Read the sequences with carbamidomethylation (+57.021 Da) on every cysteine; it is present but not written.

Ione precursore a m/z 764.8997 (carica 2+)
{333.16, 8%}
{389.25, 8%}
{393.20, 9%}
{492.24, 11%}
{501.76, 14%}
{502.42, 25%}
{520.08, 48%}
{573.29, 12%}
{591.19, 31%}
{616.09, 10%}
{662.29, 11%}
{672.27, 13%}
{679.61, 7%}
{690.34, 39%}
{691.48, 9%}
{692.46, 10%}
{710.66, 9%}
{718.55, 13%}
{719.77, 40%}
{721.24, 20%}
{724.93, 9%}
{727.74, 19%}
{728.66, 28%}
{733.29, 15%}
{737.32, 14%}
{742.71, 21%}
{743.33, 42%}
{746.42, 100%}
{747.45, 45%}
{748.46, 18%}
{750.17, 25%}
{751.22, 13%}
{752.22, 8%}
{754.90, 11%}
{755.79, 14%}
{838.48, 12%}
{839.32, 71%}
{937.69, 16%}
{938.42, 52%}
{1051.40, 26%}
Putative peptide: SGVAYIVAPSGSTADK[+6.0201]
Conf.: 90%
Bond coverage: 4 of 15
Protein match: Bifunctional purine biosynthesis protein ATIC (Atic, Q9CWJ9)
Protein positions: 554-569
Taxon: Mus musculus
Order taken from the database: G2-Y5, A8-K16
Peaks accounted for:
  839.32 y9
  938.42 y10
  1051.40 y11
  721.24 y15++
  591.19 b6
  690.34 b7
  573.29 b6-H2O
  672.27 b7-H2O
  743.33 b8-H2O
  662.29 a7
  733.29 a8
  755.79 precursor-H2O++
  691.48 b7 iso1

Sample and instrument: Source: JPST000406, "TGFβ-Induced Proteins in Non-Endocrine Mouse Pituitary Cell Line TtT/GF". Organism of origin: Mus musculus. Conditions of this sample: strain: TtT/GF; material: cultured cells; silac mix: vehicle (light) and TGFβ (heavy); fraction: fraction 9. Cleaved with trypsin. Acquisition instrument: LTQ Orbitrap. Low-resolution MS/MS; allow 0.5 m/z on fragment masses.